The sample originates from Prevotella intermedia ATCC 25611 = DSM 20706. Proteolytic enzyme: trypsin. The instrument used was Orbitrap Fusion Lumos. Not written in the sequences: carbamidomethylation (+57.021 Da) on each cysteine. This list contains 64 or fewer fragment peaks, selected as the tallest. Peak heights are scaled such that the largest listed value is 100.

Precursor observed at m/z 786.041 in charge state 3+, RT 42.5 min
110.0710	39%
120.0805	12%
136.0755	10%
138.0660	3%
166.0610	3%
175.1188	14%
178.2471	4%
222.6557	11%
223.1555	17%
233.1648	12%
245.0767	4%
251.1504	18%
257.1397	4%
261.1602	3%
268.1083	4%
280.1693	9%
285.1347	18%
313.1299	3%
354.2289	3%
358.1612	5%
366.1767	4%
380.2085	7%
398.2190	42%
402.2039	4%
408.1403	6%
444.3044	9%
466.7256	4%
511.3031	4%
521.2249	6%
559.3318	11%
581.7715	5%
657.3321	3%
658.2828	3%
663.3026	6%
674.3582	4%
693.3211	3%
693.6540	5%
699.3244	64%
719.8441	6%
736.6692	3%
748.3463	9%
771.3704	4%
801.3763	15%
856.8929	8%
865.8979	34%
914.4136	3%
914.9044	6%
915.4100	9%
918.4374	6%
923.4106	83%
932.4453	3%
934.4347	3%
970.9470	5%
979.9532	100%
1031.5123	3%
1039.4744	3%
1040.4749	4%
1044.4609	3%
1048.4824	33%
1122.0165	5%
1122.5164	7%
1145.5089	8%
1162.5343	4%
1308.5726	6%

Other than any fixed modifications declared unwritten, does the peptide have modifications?
Negative.

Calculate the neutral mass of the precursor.
2355.101 Da, from (m/z − 1.00728) × 3.

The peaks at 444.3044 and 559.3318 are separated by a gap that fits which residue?
Taking the difference yields 115.0274, in agreement with aspartate (D), residue mass 115.0269.

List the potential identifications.
#1 IFHLDEYLYTEEEDDLRR (very strong, 99%)

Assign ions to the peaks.
979.9532 (y15++), 923.4106 (y14++), 699.3244 (y16+++), 398.2190 (b3), 110.0710 (H immonium), 865.8979 (y13++), 1048.4824 (y16++), 285.1347 (internal FH), 251.1504 (internal HL), 223.1555 (internal HL-CO), 801.3763 (y12++), 175.1188 (y1), 120.0805 (F immonium), 233.1648 (a2), 222.6557 (y3++), 559.3318 (y4), 136.0755 (Y immonium), 748.3463 (y17+++), 915.4100 (y7-NH3), 280.1693 (y4++), 444.3044 (y3), 856.8929 (y13-H2O++), 1145.5089 (y9-NH3), 1122.5164 (y17++ 13C), 380.2085 (b3-H2O), 408.1403 (internal DEY), 719.8441 (y11++), 918.4374 (b7), 663.3026 (y10++), 914.9044 (y14-NH3++), 1308.5726 (y10-NH3), 521.2249 (internal LDEY), 970.9470 (y15-H2O++), 581.7715 (y9++), 358.1612 (internal LDE), 1122.0165 (y17++), 511.3031 (b4), 245.0767 (internal DE), 402.2039 (y6++), 1162.5343 (y9), 466.7256 (y7++), 257.1397 (internal FH-CO), 366.1767 (internal HLD), 674.3582 (y5), 1044.4609 (y8-NH3), 1031.5123 (b8), 1039.4744 (y16-H2O++), 261.1602 (b2), 914.4136 (y14-H2O++), 932.4453 (y7), 657.3321 (y5-NH3)